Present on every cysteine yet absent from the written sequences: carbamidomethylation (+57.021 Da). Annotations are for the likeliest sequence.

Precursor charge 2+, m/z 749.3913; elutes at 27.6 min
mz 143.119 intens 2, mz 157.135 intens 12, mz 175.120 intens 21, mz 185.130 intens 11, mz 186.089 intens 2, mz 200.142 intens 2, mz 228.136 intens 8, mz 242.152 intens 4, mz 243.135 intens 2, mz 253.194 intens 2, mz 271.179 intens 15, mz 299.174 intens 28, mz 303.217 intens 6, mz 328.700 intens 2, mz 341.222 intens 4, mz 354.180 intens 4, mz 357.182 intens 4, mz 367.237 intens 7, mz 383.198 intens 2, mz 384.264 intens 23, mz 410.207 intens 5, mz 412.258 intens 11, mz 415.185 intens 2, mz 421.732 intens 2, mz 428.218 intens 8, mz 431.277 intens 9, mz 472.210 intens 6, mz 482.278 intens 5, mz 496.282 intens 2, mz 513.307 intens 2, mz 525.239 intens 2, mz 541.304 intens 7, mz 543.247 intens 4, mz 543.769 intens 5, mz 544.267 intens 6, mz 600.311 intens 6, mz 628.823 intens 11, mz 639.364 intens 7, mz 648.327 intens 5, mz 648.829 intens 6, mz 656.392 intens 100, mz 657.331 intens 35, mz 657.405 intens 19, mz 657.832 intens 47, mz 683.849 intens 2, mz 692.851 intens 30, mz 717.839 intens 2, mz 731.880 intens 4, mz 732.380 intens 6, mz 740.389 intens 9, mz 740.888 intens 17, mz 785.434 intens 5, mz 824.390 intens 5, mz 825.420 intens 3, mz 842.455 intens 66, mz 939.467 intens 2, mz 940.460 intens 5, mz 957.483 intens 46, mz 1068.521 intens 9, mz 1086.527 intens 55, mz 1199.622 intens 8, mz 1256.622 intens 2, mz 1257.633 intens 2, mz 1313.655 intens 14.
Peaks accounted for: y1 = 175.120, y2 = 303.217, y3 = 431.277, y5 = 656.392, y6 = 785.434, y7 = 842.455, y7^2 = 421.732, y8 = 957.483, y9 = 1086.527, y9^2 = 543.769, y10 = 1199.622, y10^2 = 600.311, y11^2 = 628.823, y12 = 1313.655, y12^2 = 657.331, y13^2 = 692.851, b2 = 185.130, b3 = 242.152, b4 = 299.174, b5 = 412.258, b6 = 541.304, y5-NH3 = 639.364, y8-H2O = 939.467, y8-NH3 = 940.460, y9-H2O = 1068.521, y12-H2O^2 = 648.327, y13-H2O^2 = 683.849, b9-H2O = 824.390, a2 = 157.135, a4 = 271.179, a5 = 384.264, a6 = 513.307, parent-H2O^2 = 740.389, AGG internal = 186.089, GGL internal = 228.136, LE internal = 243.135, PQQ internal = 354.180, GGLE internal = 357.182, GLED internal = 415.185, PQQK internal = 482.278, y9^2 iso1 = 544.267, y12-H2O^2 iso1 = 648.829, y12^2 iso1 = 657.832
Putative peptide: LAGGLEDGEPQQKR 99%
PTMs: none
Molecular formula: C62H104N20O23
Monoisotopic mass: 1496.7583 Da
Precursor error: +6.5 ppm
Intensity explained: 87%
Backbone bonds with an ion: 12 of 13

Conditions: Species of origin: Homo sapiens. Fragmentation method: HCD.